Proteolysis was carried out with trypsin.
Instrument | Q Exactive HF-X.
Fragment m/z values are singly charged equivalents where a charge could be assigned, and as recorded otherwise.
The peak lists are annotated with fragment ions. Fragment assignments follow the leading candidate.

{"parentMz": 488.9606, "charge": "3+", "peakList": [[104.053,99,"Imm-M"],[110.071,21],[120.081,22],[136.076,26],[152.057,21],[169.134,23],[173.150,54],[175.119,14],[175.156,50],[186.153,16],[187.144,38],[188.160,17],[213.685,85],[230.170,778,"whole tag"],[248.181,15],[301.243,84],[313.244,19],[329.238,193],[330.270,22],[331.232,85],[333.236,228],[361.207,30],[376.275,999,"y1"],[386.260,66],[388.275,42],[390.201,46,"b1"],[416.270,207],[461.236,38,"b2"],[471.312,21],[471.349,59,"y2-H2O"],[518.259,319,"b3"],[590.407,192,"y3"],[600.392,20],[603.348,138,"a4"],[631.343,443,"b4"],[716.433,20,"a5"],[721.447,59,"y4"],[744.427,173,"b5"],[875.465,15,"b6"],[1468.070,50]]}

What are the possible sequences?
[TMT6plex]-C[Carbamidomethyl]AGLLMTLK[TMT6plex]
Reliability: confident
Competing matches: nothing close

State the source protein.
Argininosuccinate lyase (ASL, P04424), residues 307 to 315.

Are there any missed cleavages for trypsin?
It has none.